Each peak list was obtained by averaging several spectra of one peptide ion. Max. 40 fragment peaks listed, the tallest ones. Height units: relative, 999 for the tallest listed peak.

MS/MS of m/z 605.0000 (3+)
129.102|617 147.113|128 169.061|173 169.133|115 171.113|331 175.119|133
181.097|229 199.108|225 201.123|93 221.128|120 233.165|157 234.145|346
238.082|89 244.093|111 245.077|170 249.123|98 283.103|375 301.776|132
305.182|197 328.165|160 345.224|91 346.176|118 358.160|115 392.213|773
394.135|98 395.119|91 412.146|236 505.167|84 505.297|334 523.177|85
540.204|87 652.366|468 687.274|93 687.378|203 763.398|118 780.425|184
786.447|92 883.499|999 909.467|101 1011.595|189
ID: PTFIDEVKPVNVEAVR (99%)
Theoretical neutral mass: 1811.9781 Da
Bonds covered: 8 of 15
Order not shown by the fragments: P1-T2, I4-V7, N11-E13, A14-V15
Peak labels: 175.119: y1, 345.224: y3, 687.378: y6, 786.447: y7, 883.499: y8, 1011.595: y9, 199.108: b2, 346.176: b3, 181.097: b2-H2O, 328.165: b3-H2O, 171.113: a2, 358.160: int. IDE

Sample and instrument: Derived from Escherichia coli. Fragmentation: HCD.